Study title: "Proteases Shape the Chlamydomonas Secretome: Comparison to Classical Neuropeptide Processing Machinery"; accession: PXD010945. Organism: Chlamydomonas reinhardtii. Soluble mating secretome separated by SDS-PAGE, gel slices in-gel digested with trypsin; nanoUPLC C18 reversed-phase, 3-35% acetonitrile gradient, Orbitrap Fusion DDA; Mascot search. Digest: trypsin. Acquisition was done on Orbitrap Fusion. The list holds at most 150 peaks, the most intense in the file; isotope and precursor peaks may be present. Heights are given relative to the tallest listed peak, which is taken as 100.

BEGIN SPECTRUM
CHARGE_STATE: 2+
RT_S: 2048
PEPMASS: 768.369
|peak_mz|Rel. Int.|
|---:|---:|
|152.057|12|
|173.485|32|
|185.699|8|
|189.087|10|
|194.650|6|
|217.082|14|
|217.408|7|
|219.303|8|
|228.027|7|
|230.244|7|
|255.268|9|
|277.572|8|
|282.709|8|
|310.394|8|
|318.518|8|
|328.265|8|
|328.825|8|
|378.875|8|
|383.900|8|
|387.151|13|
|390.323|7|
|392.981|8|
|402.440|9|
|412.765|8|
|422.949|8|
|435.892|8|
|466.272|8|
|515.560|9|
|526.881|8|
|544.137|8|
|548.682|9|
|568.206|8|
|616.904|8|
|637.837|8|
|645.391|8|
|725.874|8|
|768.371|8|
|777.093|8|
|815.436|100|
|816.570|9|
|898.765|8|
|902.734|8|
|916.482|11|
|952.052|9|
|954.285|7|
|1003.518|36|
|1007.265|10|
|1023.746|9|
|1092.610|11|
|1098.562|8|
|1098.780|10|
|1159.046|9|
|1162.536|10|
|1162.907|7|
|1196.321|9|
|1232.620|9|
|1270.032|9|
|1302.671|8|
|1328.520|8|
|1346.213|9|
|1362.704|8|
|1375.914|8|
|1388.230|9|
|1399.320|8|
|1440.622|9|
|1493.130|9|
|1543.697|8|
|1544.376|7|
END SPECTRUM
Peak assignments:
a2 189.087
b2 217.082
b4-H2O 387.151
parent^2+ 768.371
y9 815.436
y10 916.482
y11 1003.518
y13 1232.620
Hits:
* SESTQSTPGSAASGIR - 90%
Modified residues: none
Formula: C60H102N20O27
Bonds covered: 5 of 15
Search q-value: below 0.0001
Protein: Serine/threonine-protein phosphatase (CHLRE_01g050850v5, A0A2K3E839)
Organism: Chlamydomonas reinhardtii
Neutral mass: 1534.723 Da